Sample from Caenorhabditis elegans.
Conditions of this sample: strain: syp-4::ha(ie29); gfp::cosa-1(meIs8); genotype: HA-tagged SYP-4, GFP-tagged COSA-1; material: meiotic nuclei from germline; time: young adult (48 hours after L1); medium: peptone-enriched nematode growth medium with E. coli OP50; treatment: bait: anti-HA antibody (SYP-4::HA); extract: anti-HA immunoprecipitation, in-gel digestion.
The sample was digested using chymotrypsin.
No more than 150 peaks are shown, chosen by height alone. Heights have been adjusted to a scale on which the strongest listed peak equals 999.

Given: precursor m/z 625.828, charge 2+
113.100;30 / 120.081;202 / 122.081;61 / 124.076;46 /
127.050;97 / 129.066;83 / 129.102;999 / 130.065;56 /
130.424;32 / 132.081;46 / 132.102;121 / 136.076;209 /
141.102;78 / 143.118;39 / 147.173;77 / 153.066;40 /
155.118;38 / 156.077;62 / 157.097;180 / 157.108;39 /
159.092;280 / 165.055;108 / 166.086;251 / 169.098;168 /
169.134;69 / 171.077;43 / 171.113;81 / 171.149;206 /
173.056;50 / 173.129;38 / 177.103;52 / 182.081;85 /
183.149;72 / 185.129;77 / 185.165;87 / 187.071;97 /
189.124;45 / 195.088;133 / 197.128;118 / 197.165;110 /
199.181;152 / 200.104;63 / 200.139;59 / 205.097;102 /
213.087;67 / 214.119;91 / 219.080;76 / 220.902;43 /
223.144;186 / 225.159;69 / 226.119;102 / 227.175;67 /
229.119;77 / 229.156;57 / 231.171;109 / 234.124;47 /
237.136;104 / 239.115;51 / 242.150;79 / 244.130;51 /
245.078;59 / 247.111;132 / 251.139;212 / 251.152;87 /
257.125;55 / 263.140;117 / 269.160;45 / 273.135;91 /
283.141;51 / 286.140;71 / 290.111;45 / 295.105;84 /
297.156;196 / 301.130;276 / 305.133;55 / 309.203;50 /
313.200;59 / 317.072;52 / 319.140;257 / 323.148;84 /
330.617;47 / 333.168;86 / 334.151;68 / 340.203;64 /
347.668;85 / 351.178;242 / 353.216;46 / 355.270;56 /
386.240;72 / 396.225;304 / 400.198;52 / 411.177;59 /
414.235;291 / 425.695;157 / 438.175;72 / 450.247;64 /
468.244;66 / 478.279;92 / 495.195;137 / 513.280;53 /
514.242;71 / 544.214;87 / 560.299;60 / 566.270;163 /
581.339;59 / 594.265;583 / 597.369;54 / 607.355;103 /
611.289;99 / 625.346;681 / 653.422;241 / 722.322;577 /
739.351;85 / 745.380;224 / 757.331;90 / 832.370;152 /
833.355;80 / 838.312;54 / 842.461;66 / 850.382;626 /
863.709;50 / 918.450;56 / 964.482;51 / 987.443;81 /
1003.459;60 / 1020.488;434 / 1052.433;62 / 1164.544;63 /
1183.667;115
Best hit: GHQDGVQQIGVL, probability 0.99
Chemical formula: C53H87N17O18
Bond coverage: 9 of 11
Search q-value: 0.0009
Protein match: WD_REPEATS_REGION domain-containing protein (CELE_T02H6.1, A9D0C6)
Protein positions: 278-289
Observed mass: 1249.641 Da
Stretches of unproven order: G1-H2, I9-G10
Marked peaks:
- 132.10: y1+
- 231.17: y2+
- 195.09: b2+
- 323.15: b3+
- 438.18: b4+
- 495.20: b5+
- 594.27: b6+
- 722.32: b7+
- 850.38: b8+
- 425.70: b8++
- 1020.49: b10+
- 305.13: b3-H2O+
- 832.37: b8-H2O+
- 833.36: b8-NH3+
- 1003.46: b10-NH3+
- 566.27: a6+